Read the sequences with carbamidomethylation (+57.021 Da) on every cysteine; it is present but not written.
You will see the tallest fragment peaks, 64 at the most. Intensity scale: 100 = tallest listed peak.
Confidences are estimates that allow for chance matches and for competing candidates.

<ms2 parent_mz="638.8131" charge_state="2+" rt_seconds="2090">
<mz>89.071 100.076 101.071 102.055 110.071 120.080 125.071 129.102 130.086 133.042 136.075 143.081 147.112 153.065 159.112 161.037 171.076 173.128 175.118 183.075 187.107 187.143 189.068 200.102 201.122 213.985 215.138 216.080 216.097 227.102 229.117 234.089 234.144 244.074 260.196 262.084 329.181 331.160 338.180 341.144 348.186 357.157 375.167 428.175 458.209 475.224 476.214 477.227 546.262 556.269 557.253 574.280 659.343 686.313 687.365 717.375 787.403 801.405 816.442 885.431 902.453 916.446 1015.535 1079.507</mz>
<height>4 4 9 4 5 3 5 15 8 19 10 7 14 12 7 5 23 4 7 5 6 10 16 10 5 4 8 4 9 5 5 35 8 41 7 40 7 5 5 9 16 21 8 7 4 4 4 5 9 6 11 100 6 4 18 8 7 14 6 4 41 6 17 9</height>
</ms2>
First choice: CTITNLPENSK
Match confidence: very strong, 99%
Other possibilities: -
Precursor mass error: -1.0 ppm
Cleavages seen: 9 of 10
Precursor neutral mass: 1275.612 Da
Order not shown by the fragments: C1-T2
Peak labels: [(102.055, "immonium E"), (129.102, "y1-H2O"), (130.086, "y1-NH3"), (133.042, "a1"), (147.112, "y1"), (187.143, "int. TI-CO"), (215.138, "int. TI"), (216.097, "int. TN"), (227.102, "int. PE"), (234.089, "a2"), (234.144, "y2"), (244.074, "b2-H2O"), (262.084, "b2"), (329.181, "int. ITN"), (331.160, "y3-NH3"), (341.144, "int. PEN"), (348.186, "y3"), (357.157, "b3-H2O"), (375.167, "b3"), (428.175, "int. PENS"), (458.209, "b4-H2O"), (476.214, "b4"), (477.227, "y4"), (556.269, "y5-H2O"), (557.253, "y5-NH3"), (574.280, "y5"), (686.313, "b6-NH3"), (687.365, "y6"), (801.405, "y7"), (885.431, "y8-NH3"), (902.453, "y8"), (1015.535, "y9")]

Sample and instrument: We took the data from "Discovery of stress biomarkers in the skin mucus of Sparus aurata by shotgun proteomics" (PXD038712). Sample origin: Sparus aurata. Recorded for this sample: material: skin mucus; treatment: hypoxia. The protein sample was treated with trypsin for digestion. These spectra were measured on Q Exactive.